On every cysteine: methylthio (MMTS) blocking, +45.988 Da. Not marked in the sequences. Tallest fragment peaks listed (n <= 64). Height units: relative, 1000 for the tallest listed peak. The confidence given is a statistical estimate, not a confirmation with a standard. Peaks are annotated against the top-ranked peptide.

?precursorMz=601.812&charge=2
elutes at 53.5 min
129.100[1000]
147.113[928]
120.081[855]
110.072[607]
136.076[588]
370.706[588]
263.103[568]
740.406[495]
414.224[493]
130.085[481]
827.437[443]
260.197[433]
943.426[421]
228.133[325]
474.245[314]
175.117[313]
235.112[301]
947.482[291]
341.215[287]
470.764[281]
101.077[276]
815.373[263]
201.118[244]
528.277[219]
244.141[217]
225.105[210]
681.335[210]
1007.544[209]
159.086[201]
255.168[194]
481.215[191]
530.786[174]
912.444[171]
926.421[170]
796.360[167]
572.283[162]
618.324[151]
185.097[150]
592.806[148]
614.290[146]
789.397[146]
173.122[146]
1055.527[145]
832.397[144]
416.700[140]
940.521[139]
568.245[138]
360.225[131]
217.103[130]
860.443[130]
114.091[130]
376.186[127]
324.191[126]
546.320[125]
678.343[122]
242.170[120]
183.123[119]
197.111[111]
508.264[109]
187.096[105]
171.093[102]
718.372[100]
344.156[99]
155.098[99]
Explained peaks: y1 (147.11); y2 (260.20); y5 (546.32); y7 (740.41); y7²⁺ (370.71); y8 (827.44); y8²⁺ (414.22); y9 (940.52); y9²⁺ (470.76); y10²⁺ (528.28); b2 (263.10); b3 (376.19); b8 (815.37); b9 (943.43); y1-NH3 (130.09); prec-H2O²⁺ (592.81); int GSAQ (344.16); Imm-H (110.07); Imm-F (120.08)
Candidate: FDLSHGSAQIK - 0.99
Modified residues: none
Matched intensity: 46%
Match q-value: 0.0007
Measured neutral mass: 1201.609 Da
Termini: one end was not made by the enzyme
Residues whose order the peaks leave open: H5-G6, S7-A8

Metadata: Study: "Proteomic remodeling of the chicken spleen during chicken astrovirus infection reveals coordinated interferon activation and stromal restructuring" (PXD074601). The sample under study is from Gallus gallus. Sample details: strain: specific-pathogen-free White Leghorn; material: spleen; time: 4 days post-infection. Proteins were cut into peptides with trypsin. Mass spectrometer used: Q Exactive.